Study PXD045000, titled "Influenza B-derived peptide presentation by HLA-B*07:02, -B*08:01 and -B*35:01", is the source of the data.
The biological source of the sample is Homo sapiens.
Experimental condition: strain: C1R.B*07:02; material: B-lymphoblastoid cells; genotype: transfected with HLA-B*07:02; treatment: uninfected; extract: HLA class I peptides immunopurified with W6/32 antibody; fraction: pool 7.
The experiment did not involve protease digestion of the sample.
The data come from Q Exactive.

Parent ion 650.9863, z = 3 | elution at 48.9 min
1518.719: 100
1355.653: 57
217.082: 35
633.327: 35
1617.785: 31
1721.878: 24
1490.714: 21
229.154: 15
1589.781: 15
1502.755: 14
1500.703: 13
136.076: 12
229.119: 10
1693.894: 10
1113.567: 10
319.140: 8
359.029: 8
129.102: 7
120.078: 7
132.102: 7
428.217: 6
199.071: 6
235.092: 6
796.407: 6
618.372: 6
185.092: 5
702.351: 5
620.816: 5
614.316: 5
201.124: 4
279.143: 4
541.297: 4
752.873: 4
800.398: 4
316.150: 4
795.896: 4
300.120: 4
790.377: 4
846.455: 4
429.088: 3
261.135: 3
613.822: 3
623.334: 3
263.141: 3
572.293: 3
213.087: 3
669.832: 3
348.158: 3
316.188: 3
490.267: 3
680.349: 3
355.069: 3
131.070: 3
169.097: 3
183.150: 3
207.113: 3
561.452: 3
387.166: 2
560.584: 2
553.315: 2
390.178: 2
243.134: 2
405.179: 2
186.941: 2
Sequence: DPSKIKWGDAGAEYVVES
Confidence in the match: near certain
Modifications: none
Formula: C87H131N21O30
Theoretical neutral mass: 1949.9371 Da
Source protein: Glyceraldehyde-3-phosphate dehydrogenase (GAPDH, P04406)
Location: 81-98
Organism: Homo sapiens
Observed mass: 1949.937 Da
Residues whose order the peaks leave open: D1-P2, K6-E13, E17-S18
Fragment ions:
| m/z | ion |
|---|---|
| 136.076 | immonium Y |
| 185.092 | a2 |
| 201.124 | int. VE-CO |
| 213.087 | b2 |
| 217.082 | y2-H2O |
| 229.119 | int. VE |
| 235.092 | y2 |
| 263.141 | int. YV |
| 300.120 | b3 |
| 316.150 | y3-H2O |
| 428.217 | b4 |
| 541.297 | b5 |
| 800.398 | b15-H2O++ |
| 1355.653 | b13 |
| 1500.703 | b14-H2O |
| 1518.719 | b14 |
| 1617.785 | b15 |